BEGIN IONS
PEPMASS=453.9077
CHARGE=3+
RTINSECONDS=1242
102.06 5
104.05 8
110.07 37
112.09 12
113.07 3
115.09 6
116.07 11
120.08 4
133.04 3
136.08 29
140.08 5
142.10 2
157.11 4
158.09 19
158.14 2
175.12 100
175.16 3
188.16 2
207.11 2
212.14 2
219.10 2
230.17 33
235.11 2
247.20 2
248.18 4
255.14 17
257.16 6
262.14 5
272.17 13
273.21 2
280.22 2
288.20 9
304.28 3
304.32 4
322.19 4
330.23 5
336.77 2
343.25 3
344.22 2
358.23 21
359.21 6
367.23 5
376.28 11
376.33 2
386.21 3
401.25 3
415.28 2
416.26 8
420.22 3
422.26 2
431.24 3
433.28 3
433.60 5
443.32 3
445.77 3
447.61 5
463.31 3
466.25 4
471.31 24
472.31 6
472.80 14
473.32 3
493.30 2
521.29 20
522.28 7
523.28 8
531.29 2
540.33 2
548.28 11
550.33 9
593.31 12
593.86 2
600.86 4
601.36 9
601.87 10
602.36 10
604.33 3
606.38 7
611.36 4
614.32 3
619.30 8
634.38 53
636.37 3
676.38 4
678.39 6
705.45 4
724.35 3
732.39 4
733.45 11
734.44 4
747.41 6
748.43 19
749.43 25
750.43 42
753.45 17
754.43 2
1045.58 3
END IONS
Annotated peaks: y1+ +R = 175.12, y2+ +P = 272.17, y3+ +N = 386.21, y4+ +H = 523.28, y4++ = 262.14, y5+ +L = 636.37, b1+ +[TMT6plex]-E = 359.21, b2+ +Y = 522.28, b3+ +A = 593.31, b4+ +M = 724.35, y1-H2O+ = 157.11, y1-NH3+ = 158.09, y2-NH3+ = 255.14, Imm-E = 102.06, Imm-M = 104.05, Imm-H = 110.07, Imm-R-NH3 = 112.09, Imm-Y = 136.08, whole tag = 230.17
Possible identities:
1) [TMT6plex]-EYAMLHNPR, very high
Monoisotopic mass: 1358.6968 Da; Precursor error: +3.3 ppm; Cleavages seen: 8 of 8; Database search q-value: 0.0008; Species: Rattus norvegicus; Observed mass: 1358.701 Da

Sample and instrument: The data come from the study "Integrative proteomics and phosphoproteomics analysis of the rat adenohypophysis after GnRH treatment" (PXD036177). Derived from Rattus norvegicus. Sample details: material: adenohypophysis; multiplexed conditions: negative control and GnRH (gonadorelin) treated. Proteolysis: trypsin. Instrument: Q Exactive HF, HCD.